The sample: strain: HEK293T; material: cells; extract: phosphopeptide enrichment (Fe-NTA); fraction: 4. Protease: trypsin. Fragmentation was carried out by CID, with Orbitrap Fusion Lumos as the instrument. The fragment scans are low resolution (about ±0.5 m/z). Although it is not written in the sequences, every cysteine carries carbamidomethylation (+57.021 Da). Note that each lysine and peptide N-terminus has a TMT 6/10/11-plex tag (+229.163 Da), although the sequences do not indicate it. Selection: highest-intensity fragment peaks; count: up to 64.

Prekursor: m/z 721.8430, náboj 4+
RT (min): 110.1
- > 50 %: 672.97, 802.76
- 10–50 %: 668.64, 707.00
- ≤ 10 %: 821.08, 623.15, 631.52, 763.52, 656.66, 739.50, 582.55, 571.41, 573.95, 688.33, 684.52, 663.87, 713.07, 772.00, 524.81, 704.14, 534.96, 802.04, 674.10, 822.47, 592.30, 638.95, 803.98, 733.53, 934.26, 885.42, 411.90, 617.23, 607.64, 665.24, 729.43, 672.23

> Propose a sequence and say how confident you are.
{"ELVLS[Phospho]S[Phospho]PEDLTQDFEEMKR": "99%"}

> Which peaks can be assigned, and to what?
534.96 [y6^2+], 571.41 [b3], 631.52 [b9-H3PO4^2+], 672.97 [y14-H2O^3+], 684.52 [b4], 707.00 [y9^2+], 763.52 [y10^2+], 802.76 [b12-H3PO4^2+], 821.08 [y11^2+]

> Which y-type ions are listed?
y6, y9, y10 and y11.

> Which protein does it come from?
Microtubule-associated protein 1A (MAP1A, P78559), residues 522 to 540.